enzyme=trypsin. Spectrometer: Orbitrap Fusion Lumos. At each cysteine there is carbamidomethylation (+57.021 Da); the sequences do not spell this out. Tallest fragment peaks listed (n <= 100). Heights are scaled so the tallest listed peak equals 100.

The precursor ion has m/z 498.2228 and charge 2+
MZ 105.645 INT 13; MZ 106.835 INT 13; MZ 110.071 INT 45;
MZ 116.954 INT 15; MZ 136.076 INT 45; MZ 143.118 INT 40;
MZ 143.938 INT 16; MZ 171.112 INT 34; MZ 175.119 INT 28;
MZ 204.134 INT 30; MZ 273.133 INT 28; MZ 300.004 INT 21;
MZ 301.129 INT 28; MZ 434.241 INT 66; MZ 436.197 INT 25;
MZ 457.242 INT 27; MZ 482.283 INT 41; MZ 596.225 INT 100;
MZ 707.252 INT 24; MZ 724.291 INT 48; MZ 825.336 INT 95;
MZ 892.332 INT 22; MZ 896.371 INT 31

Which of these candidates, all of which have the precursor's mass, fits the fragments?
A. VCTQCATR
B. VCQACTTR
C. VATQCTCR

Answer C: VATQCTCR. Matches among the b and y ions: 2 for A, 2 for B and 7 for C.

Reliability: 99%
Fragment matches: y1 = 175.119, y3 = 436.197, y4 = 596.225, y5 = 724.291, y6 = 825.336, y7 = 896.371, b2 = 171.112, y5-NH3 = 707.252, a2 = 143.118